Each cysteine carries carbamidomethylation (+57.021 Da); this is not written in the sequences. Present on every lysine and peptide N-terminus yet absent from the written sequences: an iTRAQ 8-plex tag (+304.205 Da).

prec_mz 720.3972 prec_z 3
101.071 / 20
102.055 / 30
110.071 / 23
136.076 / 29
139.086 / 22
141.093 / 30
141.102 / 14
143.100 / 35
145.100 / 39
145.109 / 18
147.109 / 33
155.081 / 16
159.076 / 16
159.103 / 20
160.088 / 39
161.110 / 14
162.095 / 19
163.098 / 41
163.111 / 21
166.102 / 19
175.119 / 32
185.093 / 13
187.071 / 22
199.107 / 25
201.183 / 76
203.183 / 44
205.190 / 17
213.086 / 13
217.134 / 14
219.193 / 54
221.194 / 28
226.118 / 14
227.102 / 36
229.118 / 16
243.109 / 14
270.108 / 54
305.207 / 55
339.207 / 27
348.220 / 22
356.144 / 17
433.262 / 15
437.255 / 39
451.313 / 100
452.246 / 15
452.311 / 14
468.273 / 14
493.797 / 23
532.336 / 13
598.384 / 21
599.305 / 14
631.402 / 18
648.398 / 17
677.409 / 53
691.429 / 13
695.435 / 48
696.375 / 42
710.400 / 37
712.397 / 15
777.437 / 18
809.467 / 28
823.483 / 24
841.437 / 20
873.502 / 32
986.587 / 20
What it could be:
1) YIDIVEGTGETPQ[+0.9840]K: very low
Observed mass: 2158.170 Da
Fragment ions:
* 102.055 = immonium E
* 136.076 = immonium Y
* 305.207 = cleaved tag
* 339.207 = y3 2+
* 451.313 = y1
* 468.273 = b1
* 677.409 = y3
* 696.375 = b3
* 809.467 = b4

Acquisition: The sample material stems from Microcystis aeruginosa. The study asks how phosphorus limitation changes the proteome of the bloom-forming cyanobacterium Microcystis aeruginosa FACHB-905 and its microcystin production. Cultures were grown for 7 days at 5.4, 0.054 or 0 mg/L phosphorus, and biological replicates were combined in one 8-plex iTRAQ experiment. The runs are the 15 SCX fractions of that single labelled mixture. Conditions of this sample: strain: FACHB-905; material: cells; medium: BG-11 with varied phosphorus; time: 7 days; mixed conditions: phosphorus 5.4 mg/L (2 replicates), 0.054 mg/L (3 replicates), 0 mg/L (3 replicates); fraction: SCX fraction 9. Enzyme: trypsin. Spectra were acquired by HCD fragmentation; the instrument was Q Exactive HF.